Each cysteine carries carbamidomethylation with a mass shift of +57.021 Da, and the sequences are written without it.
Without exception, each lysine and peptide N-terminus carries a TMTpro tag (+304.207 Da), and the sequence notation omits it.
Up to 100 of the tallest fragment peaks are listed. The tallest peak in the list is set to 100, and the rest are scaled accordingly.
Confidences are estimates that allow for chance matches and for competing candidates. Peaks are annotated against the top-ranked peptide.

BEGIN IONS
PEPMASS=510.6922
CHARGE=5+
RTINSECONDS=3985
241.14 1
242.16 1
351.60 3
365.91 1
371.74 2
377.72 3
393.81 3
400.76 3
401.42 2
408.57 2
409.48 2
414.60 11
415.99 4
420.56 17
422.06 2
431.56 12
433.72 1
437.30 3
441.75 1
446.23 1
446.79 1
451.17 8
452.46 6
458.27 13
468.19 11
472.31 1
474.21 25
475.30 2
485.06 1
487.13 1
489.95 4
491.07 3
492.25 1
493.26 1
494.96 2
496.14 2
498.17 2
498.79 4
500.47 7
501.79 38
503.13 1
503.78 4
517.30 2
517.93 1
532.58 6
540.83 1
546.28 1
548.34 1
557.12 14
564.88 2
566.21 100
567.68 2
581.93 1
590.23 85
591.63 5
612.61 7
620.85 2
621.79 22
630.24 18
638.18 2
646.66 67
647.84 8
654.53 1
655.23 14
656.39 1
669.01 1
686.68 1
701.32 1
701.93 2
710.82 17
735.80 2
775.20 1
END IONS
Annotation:
| m/z | ion |
|---|---|
| 501.79 | y(6)^2 |
| 566.21 | y(7)^2 +E |
| 630.24 | y(8)^2 +Q |
| 420.56 | y(8)^3 |
| 590.23 | b(7)^2 |
| 646.66 | b(8)^2 +L |
| 710.82 | b(9)^2 +Q |
| 458.27 | y(9)^3 or y(5)^2 |
Candidate: LRPQTYDLQESNVHLK
How sure: 95%
Not ruled out: n/a
Chemical formula: C101[13C]14H187N27[15N]4O33
Calculated monoisotopic mass: 2548.4259 Da
Mass error: -0.5 ppm
Intensity explained: 59%
Bond coverage: 4 of 15
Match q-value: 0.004
Protein: Septin-8 (Septin8, Q8CHH9)
Organism: Mus musculus
Observed mass: 2548.425 Da

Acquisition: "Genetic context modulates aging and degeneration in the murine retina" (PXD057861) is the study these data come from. This sample is of Mus musculus origin. The sample: material: retina; mixed conditions: nine mouse strains at 4, 12 and 18 months, both sexes, plus pooled carrier channel. The peptides result from digestion with trypsin. Fragmentation by CID; spectra measured on Orbitrap Eclipse. The fragment scans are low resolution (about ±0.5 m/z).